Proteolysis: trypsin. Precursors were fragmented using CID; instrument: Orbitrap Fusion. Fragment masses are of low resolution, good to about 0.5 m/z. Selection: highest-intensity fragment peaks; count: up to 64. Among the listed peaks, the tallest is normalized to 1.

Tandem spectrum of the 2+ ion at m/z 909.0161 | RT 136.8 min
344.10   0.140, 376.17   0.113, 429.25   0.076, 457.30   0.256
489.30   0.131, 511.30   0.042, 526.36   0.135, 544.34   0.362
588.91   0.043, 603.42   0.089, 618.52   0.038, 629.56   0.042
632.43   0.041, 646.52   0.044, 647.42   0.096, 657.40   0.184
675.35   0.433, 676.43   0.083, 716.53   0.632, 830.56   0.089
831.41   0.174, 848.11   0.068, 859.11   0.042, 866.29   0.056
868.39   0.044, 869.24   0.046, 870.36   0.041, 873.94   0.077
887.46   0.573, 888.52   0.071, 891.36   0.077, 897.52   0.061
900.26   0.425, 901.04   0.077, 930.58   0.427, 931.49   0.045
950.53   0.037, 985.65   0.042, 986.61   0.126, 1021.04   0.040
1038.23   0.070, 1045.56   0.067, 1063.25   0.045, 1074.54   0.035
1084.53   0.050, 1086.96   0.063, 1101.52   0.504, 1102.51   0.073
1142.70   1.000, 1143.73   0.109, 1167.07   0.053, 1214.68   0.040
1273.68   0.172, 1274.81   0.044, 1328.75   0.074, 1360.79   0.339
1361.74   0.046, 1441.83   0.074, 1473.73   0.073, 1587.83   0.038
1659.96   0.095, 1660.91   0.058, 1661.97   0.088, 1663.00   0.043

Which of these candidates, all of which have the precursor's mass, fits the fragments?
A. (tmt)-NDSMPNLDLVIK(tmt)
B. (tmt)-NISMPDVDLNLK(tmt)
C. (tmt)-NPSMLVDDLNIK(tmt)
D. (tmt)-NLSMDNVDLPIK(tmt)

B. Ion types: b and y; matched: 8 for A, 21 for B, 13 for C and 12 for D.

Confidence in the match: 0.99
Peak identities: 344.10 b(1); 376.17 y(1); 429.25 a(2); 457.30 b(2); 489.30 y(2); 526.36 b(3)-H2O; 544.34 b(3); 603.42 y(3); 647.42 a(4); 657.40 b(4)-H2O; 675.35 b(4); 676.43 b(4) iso1; 716.53 y(4); 831.41 y(5); 887.46 b(6); 888.52 b(6) iso1; 900.26 precursor-H2O(2+); 930.58 y(6); 931.49 y(6) iso1; 986.61 b(7); 1045.56 y(7); 1084.53 b(8)-NH3; 1101.52 b(8); 1102.51 b(8) iso1; 1142.70 y(8); 1143.73 y(8) iso1; 1214.68 b(9); 1273.68 y(9); 1274.81 y(9) iso1; 1328.75 b(10); 1360.79 y(10); 1361.74 y(10) iso1; 1441.83 b(11); 1473.73 y(11)